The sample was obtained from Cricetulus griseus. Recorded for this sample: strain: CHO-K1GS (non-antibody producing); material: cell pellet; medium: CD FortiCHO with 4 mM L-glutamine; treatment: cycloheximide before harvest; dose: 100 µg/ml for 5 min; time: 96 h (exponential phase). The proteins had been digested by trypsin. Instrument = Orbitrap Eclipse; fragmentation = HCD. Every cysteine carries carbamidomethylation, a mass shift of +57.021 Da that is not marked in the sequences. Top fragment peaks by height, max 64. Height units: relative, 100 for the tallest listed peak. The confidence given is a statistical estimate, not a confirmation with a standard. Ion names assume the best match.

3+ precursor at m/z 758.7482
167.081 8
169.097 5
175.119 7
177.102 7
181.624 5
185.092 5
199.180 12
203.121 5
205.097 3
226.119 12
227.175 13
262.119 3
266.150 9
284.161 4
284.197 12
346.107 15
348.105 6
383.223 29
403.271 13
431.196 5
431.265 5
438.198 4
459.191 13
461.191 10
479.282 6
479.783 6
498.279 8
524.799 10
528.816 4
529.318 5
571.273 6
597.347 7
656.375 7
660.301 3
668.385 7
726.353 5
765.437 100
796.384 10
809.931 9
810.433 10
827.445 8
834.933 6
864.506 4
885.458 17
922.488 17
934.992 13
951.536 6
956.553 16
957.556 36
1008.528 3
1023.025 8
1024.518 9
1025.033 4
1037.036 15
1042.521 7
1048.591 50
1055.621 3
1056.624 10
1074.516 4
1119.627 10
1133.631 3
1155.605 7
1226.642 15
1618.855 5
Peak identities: y1 at 175.119; y4 at 498.279; y5 at 597.347; y6 at 668.385; y7 at 765.437; y7(2+) at 383.223; y8 at 864.506; y9 at 951.536; y10 at 1048.591; y10(2+) at 524.799; y11 at 1119.627; y16 at 1618.855; y16(2+) at 809.931; y18(2+) at 922.488; b2 at 227.175; b3 at 284.197; b4 at 431.265; b6 at 656.375; b10 at 1042.521; b11 at 1155.605; b12 at 1226.642; a2 at 199.180; a4 at 403.271; int PS-H2O at 167.081; int AP at 169.097; int GF-CO at 177.102; int PS at 185.092; int GF at 205.097; int PQ at 226.119; int PSV-H2O at 266.150; int PSV at 284.161; int PQPD at 438.198; int PDSSLA at 571.273; y16(2+)+i at 810.433
Top candidate: ILGFPQPDSSLAPSVPAVSVHR
Confidence in the match: 99%
Lower-ranked matches: none found
Modifications: none
Elemental formula: C103H164N28O30
Share of listed intensity explained: 63%
Precursor neutral mass: 2273.223 Da